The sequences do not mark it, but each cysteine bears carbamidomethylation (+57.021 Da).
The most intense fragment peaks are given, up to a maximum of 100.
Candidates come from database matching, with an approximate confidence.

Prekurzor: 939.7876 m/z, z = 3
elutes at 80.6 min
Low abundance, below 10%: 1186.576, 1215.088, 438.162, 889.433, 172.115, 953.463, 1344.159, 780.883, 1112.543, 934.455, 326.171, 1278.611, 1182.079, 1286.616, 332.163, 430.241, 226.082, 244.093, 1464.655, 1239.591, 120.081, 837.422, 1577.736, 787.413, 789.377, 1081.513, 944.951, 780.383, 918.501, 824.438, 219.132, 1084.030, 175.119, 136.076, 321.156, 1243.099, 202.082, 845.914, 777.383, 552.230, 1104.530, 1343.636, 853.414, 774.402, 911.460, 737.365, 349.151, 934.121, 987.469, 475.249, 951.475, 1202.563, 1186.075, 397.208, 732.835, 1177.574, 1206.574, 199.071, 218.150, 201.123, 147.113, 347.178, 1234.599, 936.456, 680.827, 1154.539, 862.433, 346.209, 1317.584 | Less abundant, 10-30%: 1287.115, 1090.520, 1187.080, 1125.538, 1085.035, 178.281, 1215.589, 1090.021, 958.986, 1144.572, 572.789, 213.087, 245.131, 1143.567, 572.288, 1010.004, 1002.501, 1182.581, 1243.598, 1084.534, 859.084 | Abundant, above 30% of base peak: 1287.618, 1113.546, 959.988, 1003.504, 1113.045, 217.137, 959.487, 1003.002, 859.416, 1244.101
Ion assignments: y1 (175.119); y4 (430.241); y11 (1144.572); y11²⁺ (572.789); y13²⁺ (680.827); y14²⁺ (737.365); y15²⁺ (780.883); y16²⁺ (837.422); y18²⁺ (959.487); y19²⁺ (1003.002); y20²⁺ (1084.534); y21²⁺ (1113.045); y22²⁺ (1186.576); y23²⁺ (1215.088); y24²⁺ (1243.598); y25²⁺ (1287.115); y26²⁺ (1343.636); b2 (245.131); b3 (332.163); b24²⁺ (1243.099); b25²⁺ (1278.611); y8-NH3 (824.438); y21-NH3²⁺ (1104.530); y22-H2O²⁺ (1177.574); y23-NH3²⁺ (1206.574); y24-H2O²⁺ (1234.599); b12-H2O (1239.591); a2 (217.137); precursor-NH3³⁺ (934.121); internal-SGG (202.082); internal-SGGF (349.151); imm(F) (120.081); imm(Y) (136.076); precursor-NH3³⁺ 13C (934.455); y18²⁺ 13C (959.988); y19²⁺ 13C (1003.504); y20²⁺ 13C (1085.035); y21²⁺ 13C (1113.546); y22²⁺ 13C (1187.080); y23²⁺ 13C (1215.589)
Best match: MLSGGFGYSPFLSITDGN[Deamidated]MPGTRPASR
Estimated confidence: 0.85
Other contenders: something else (confidence 0.15)
Mods: deamidation on N18; Elemental formula: C123H189N33O39S2; Calculated monoisotopic mass: 2816.3262 Da; Explained intensity: 53%; Bond coverage: 18 of 26; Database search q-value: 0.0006; From protein: Myeloid leukemia factor 2 (MLF2, Q15773); Residues: 30-56; Species: Homo sapiens; Precursor neutral mass: 2816.341 Da; Residues whose order the peaks leave open: P10-F11, T15-D16, G17-R23

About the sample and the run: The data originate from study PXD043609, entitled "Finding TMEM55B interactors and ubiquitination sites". Sample organism: Homo sapiens. Conditions of this sample: strain: U2OS; material: cells; genotype: overexpression of TMEM55B-GFP; extract: GFP immunoprecipitation, gel bands. Digestion: trypsin. Instrument: Orbitrap Fusion Lumos (fragmentation by HCD).